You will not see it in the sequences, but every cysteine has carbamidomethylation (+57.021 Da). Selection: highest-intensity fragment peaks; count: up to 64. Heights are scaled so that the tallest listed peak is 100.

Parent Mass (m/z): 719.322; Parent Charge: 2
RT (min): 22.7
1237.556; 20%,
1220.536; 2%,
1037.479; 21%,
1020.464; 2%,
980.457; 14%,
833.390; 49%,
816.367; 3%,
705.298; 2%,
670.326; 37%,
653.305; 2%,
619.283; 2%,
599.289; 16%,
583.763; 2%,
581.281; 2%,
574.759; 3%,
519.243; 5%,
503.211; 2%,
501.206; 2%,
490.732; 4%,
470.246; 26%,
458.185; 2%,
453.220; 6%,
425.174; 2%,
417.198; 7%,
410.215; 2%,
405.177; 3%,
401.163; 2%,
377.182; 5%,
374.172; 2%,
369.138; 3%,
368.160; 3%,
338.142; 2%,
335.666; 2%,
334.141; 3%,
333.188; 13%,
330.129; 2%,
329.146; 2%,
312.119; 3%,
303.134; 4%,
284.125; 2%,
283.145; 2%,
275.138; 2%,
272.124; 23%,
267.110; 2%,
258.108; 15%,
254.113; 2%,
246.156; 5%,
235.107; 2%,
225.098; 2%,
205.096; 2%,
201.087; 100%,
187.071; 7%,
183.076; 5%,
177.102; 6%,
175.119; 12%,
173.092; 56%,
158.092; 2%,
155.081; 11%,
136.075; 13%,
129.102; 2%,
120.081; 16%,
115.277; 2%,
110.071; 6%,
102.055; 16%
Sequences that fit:
1. AEAEGFYAEHSAR (secure)
Elemental formula: C62H88N18O22 | Cleavages seen: 11 of 12 | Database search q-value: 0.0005 | Observed mass: 1436.629 Da | Order taken from the database: A1-E2
Fragment matches: {"102.055": "immonium E", "110.071": "immonium H", "120.081": "immonium F", "136.075": "immonium Y", "158.092": "y1-NH3", "173.092": "a2", "175.119": "y1", "177.102": "internal GF-CO", "183.076": "b2-H2O", "187.071": "internal EG", "201.087": "b2", "205.096": "internal GF", "225.098": "internal HS", "235.107": "internal YA", "246.156": "y2", "254.113": "b3-H2O", "258.108": "internal AEG", "267.110": "internal EH", "272.124": "b3", "312.119": "internal EAE-H2O", "330.129": "internal EAE", "333.188": "y3", "334.141": "internal EGF", "335.666": "y6++", "368.160": "internal GFY", "401.163": "b4", "405.177": "internal AEGF", "417.198": "y7++", "425.174": "internal AEHS", "453.220": "y4-NH3", "458.185": "b5", "470.246": "y4", "490.732": "y8++", "501.206": "internal YAEH", "519.243": "y9++", "574.759": "y10-H2O++", "581.281": "y5-H2O", "583.763": "y10++", "599.289": "y5", "619.283": "y11++", "653.305": "y6-NH3", "670.326": "y6", "816.367": "y7-NH3", "833.390": "y7", "980.457": "y8", "1037.479": "y9", "1220.536": "y11-NH3", "1237.556": "y11"}

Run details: Protein digestion was performed with trypsin. Setup: LTQ Orbitrap Velos, HCD.